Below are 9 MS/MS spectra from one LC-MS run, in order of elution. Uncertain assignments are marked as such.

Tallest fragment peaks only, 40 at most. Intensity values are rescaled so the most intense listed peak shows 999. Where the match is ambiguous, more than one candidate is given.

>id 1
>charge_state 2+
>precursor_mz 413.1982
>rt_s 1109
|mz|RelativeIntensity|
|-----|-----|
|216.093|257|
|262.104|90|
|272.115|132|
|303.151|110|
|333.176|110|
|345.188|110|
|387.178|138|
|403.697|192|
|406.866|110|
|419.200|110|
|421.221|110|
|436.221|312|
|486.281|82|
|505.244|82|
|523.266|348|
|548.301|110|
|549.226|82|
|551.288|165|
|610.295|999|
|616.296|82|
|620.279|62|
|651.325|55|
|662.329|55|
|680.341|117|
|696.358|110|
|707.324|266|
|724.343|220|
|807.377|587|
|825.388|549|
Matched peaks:
ion	m/z
y3-17	419.200
y4-18	505.244
y4	523.266
y5	610.295
y6-17	707.324
y6	724.343
parent	825.388
Suggested sequence: TNSSFNR
Confidence in the match: fair, 80%

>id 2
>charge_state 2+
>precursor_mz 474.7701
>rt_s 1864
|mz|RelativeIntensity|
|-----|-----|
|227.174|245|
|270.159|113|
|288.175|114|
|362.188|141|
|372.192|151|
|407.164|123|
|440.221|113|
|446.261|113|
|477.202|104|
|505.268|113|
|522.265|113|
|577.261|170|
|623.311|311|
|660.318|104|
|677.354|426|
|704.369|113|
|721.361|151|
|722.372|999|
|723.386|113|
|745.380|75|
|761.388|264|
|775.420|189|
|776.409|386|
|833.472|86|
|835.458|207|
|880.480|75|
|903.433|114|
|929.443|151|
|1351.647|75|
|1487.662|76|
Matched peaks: no ion series assigned
Suggested sequence: none found

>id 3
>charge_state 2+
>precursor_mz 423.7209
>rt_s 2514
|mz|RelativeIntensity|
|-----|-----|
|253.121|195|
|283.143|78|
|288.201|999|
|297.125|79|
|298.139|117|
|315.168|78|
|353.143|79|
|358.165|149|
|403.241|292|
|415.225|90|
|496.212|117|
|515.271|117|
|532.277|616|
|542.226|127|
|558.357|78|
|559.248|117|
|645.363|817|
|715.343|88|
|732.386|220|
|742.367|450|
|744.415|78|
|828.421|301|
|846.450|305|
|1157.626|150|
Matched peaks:
ion	m/z
y2	288.201
b3-17	298.139
b3	315.168
internal-LED	358.165
y4	532.277
b5	559.248
y5	645.363
y6	732.386
Suggested sequence: NSLEDIR
Confidence in the match: fair, 80%

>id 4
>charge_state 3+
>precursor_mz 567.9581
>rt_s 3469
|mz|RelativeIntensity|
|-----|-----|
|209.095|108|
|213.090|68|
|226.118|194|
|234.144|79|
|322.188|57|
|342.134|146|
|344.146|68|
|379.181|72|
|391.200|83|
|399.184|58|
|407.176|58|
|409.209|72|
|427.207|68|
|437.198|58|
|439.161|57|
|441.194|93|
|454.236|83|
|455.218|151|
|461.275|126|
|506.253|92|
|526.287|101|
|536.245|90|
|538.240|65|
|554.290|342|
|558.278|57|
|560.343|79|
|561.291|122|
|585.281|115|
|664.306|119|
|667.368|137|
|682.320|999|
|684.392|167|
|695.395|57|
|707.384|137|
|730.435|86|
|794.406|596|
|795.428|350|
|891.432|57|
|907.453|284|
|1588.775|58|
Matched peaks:
ion	m/z
internal-PDE	342.134
internal-DEV	344.146
b4-18	437.198
internal-GDHE	439.161
b4	455.218
a5	526.287
b5	554.290
y6-18	664.306
b6	667.368
y6	682.320
b7	795.428
y14	1588.775
Suggested sequence: IPDEVLQPQPGDHEK
Confidence in the match: fair, 75%

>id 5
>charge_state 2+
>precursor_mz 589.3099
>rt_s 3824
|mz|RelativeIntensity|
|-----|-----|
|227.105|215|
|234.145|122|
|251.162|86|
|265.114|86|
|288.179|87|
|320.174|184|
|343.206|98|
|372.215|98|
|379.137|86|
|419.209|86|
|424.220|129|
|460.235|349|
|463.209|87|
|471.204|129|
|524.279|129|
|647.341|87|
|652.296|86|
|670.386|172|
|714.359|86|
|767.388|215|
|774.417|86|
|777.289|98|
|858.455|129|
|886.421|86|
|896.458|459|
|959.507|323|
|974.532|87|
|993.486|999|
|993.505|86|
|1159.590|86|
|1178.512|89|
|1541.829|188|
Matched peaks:
ion	m/z
y2	234.145
y4	460.235
y6	670.386
y8	858.455
y9	959.507
Suggested sequence: AFTSTPLPESK
Confidence in the match: good, 95%
Elemental formula: C53H84N12O18; Calculated monoisotopic mass: 1176.6027 Da; Backbone bonds with an ion: 5 of 10

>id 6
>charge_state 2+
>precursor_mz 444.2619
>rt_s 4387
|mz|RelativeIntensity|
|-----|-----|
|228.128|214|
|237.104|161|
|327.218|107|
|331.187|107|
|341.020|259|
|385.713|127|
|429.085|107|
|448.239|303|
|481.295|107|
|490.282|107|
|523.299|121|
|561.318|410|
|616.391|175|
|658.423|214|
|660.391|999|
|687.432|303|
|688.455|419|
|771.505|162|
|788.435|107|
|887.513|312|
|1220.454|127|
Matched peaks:
ion	m/z
y6-18^2	385.713
y3	448.239
y4	561.318
y5	660.391
y6	788.435
parent	887.513
Suggested sequence: VQVLWSR
Confidence in the match: good, 90%
Elemental formula: C41H66N12O10; Calculated monoisotopic mass: 886.5025 Da; Backbone bonds with an ion: 4 of 6

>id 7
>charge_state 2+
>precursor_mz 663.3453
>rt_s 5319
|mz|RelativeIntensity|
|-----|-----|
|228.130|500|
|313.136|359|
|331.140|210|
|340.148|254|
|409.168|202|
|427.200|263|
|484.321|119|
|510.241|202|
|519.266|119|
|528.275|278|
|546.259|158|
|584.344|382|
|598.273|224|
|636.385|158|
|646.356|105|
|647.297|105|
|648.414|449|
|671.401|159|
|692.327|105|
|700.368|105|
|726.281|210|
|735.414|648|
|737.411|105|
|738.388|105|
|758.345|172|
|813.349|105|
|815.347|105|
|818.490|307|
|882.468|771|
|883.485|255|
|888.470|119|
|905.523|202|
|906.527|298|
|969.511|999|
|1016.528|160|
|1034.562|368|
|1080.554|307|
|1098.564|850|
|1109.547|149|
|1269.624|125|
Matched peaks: no ion series assigned
Suggested sequence: none found

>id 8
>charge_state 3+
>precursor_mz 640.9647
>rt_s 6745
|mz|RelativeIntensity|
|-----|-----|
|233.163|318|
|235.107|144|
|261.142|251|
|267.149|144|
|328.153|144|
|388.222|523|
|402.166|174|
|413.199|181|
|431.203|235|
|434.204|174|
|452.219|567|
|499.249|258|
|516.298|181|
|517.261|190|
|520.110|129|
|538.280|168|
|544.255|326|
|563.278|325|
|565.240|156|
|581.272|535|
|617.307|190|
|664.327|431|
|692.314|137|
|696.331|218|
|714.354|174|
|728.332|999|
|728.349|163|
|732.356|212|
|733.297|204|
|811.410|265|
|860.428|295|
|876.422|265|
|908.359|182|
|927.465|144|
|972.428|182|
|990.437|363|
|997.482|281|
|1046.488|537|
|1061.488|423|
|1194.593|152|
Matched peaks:
ion	m/z
a2	233.163
internal-PET	328.153
y4-64	388.222
internal-SQAD	402.166
y4-18	434.204
y4	452.219
y5	581.272
b7-18	714.354
y6	728.332
b7	732.356
y7-64	811.410
b8	860.428
y8-18	972.428
y8	990.437
b10	1046.488
y9	1061.488
Suggested sequence: IFGPETSQADFFEGTM(ox)K
Confidence in the match: good, 90%
Elemental formula: C86H125N19O29S; Calculated monoisotopic mass: 1919.8611 Da; Backbone bonds with an ion: 7 of 16

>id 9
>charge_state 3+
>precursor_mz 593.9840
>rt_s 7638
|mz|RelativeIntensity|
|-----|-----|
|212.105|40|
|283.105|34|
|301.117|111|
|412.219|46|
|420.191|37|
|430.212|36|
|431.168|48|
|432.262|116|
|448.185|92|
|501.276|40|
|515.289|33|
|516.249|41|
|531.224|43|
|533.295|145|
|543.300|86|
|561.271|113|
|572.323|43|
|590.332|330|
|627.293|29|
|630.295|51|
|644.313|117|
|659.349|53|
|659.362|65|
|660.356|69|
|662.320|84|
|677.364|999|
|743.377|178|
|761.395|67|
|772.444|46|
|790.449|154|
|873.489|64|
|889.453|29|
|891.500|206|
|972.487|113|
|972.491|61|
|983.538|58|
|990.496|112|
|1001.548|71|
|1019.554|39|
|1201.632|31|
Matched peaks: no ion series assigned
Suggested sequence: no peptide assigned

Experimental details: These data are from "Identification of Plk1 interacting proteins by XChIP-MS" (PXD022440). The origin of the sample is Xenopus laevis. Experimental condition: material: chromatin immunoprecipitate from sperm nuclei replicated in egg extract; extract: formaldehyde cross-linked chromatin immunoprecipitation, in-gel tryptic digest. The enzyme used for digestion was trypsin. For these measurements the instrument was TripleTOF 4600.